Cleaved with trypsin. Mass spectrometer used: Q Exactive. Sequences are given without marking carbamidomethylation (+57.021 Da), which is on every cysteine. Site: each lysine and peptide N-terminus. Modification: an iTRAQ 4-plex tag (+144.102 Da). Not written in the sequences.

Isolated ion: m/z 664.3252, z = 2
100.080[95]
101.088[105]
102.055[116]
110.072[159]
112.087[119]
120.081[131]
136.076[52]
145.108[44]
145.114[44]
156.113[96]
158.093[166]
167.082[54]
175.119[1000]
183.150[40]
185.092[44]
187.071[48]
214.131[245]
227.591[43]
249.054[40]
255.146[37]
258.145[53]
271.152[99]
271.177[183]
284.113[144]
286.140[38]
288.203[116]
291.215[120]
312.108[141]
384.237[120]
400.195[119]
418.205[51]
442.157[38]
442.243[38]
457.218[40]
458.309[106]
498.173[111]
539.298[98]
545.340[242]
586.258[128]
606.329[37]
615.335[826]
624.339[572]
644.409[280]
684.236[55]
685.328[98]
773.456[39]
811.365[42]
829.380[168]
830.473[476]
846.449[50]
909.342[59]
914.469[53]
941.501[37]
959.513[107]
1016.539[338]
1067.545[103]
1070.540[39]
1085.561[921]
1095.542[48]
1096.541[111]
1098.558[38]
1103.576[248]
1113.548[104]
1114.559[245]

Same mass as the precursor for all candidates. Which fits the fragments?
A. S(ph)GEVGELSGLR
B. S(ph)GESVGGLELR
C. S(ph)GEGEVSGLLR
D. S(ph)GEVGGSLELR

Option C. b and y ions with a match: 8 for A, 7 for B, 12 for C and 7 for D.

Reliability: 0.99
Ion assignments: 175.119 (y1+), 615.335 (precursor-H3PO4++), 830.473 (y8+), 1016.539 (y10+), 644.409 (y6+), 545.340 (y5+), 271.177 (y2-NH3+), 829.380 (b8-H3PO4+), 158.093 (y1-NH3+), 284.113 (a1+), 312.108 (b1+), 586.258 (b5-H3PO4+), 112.087 (R-NH3 immonium), 400.195 (b3-H3PO4+), 288.203 (y2+), 102.055 (E immonium), 498.173 (b3+), 959.513 (y9+), 458.309 (y4+), 271.152 (b2-H3PO4+), 685.328 (b6-H3PO4+), 909.342 (b8-H2O+), 684.236 (b5+), 258.145 (internal SGL), 187.071 (internal GE), 145.108 (cleaved tag), 457.218 (b4-H3PO4+), 773.456 (y7+), 286.140 (internal GEV), 941.501 (y9-H2O+)